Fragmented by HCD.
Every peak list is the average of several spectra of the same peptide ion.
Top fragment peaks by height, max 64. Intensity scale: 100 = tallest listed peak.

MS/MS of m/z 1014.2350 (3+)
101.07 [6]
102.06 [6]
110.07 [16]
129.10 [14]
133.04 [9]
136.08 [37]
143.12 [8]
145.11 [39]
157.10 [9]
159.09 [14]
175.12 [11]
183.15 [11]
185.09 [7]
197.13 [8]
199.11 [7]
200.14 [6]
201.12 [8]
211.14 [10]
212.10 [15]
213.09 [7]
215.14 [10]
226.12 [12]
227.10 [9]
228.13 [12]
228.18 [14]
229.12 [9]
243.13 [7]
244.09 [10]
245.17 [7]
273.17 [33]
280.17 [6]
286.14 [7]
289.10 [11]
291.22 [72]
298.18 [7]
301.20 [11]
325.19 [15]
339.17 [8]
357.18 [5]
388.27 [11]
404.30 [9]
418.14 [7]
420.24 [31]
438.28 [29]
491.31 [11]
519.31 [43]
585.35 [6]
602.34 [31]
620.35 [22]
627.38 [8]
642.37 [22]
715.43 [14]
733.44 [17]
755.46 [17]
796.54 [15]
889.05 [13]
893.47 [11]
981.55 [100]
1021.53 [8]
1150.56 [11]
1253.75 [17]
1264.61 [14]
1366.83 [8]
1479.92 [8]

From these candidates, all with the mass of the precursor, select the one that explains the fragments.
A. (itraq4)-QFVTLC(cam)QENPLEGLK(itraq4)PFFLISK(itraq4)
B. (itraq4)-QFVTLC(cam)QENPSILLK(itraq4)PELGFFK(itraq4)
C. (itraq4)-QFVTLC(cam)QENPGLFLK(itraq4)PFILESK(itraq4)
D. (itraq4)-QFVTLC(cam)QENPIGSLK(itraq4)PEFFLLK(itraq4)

Option: B; peptide: (itraq4)-QFVTLC(cam)QENPSILLK(itraq4)PELGFFK(itraq4). Matched b and y ion counts: 11 for A, 20 for B, 12 for C and 13 for D.

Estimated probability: 0.99
Ions assigned: 291.22 y1 | 438.28 y2 | 585.35 y3 | 642.37 y4 | 755.46 y5 | 981.55 y7 | 1253.75 y8 | 627.38 y8^2 | 1366.83 y9 | 1479.92 y10 | 889.05 y13^2 | 273.17 b1 | 420.24 b2 | 519.31 b3 | 620.35 b4 | 733.44 b5 | 893.47 b6 | 1021.53 b7 | 1150.56 b8 | 1264.61 b9 | 602.34 b4-18 | 715.43 b5-18 | 245.17 a1 | 491.31 a3 | 157.10 int(PS-28) | 185.09 int(PS) | 197.13 int(TL-18) | 199.11 int(PE-28) | 201.12 int(VT) | 212.10 int(NP) | 215.14 int(TL) | 227.10 int(PE) | 243.13 int(EL) | 244.09 int(EN) | 280.17 int(PSI-18) | 289.10 int(C(cam)Q) | 298.18 int(PSI) | 418.14 int(C(cam)QE) | 796.54 int(PSILLK(itraq4)) | 101.07 Imm-Q | 102.06 Imm-E | 133.04 Imm-C(cam) | 145.11 intact tag